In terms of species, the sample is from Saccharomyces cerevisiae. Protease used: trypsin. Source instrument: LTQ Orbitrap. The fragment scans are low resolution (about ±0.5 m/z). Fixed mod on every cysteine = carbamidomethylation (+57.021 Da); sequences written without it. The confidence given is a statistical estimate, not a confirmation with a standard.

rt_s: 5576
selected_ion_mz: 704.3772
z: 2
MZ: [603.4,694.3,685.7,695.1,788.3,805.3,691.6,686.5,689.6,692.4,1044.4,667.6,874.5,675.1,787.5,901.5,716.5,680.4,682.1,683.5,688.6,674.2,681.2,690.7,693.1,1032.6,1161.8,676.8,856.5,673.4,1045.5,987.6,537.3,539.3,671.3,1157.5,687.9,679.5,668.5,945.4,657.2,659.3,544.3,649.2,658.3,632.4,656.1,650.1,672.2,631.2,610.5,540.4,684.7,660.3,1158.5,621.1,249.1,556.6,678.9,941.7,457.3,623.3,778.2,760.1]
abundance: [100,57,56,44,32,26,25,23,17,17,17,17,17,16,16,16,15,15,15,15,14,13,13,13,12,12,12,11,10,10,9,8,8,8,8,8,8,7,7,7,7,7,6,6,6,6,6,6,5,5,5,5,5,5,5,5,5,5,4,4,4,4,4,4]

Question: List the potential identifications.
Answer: FVEMNAIPFIAR
Assignment confidence: 99%
Alternatives: none

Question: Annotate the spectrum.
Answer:
y5+ 603.4
parent-H2O++ 695.1
b7-NH3+ 788.3
a8+ 874.5
y7+ 787.5
y8+ 901.5
y6+ 716.5
y9+ 1032.6
y10+ 1161.8

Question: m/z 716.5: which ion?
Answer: m/z 716.5 is due to y6+, that is, the last 6 residues (IPFIAR), charge 1+.

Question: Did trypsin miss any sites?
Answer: There are none.

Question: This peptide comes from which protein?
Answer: Dolichyl-diphosphooligosaccharide--protein glycosyltransferase subunit OST6 (OST6, Q03723), residues 236 to 247.